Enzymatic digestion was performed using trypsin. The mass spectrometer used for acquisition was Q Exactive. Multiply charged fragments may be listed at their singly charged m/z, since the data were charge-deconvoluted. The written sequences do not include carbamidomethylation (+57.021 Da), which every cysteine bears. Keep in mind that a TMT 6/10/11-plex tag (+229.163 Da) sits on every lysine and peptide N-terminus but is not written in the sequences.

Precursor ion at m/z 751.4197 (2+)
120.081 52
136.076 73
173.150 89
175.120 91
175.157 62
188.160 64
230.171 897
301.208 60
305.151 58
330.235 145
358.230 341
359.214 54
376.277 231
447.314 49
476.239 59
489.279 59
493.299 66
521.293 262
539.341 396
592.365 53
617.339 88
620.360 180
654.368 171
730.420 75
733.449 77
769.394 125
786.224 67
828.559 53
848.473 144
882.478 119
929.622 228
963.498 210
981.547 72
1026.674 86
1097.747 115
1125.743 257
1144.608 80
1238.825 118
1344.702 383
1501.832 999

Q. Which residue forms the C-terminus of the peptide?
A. K, that is, lysine.

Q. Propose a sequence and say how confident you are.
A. QYVIDDYK (very strong)

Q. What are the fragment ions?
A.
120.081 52 ?
136.076 73 imm(Y)
173.150 89 ?
175.120 91 ?
175.157 62 ?
188.160 64 ?
230.171 897 intact tag
301.208 60 ?
305.151 58 ?
330.235 145 a1
358.230 341 b1
359.214 54 ?
376.277 231 y1
447.314 49 ?
476.239 59 ?
489.279 59 ?
493.299 66 a2
521.293 262 b2
539.341 396 y2
592.365 53 a3
617.339 88 ?
620.360 180 b3
654.368 171 y3
730.420 75 ?
733.449 77 b4
769.394 125 y4
786.224 67 ?
828.559 53 ?
848.473 144 b5
882.478 119 y5
929.622 228 ?
963.498 210 b6
981.547 72 y6
1026.674 86 ?
1097.747 115 ?
1125.743 257 ?
1144.608 80 y7
1238.825 118 ?
1344.702 383 ?
1501.832 999 precursor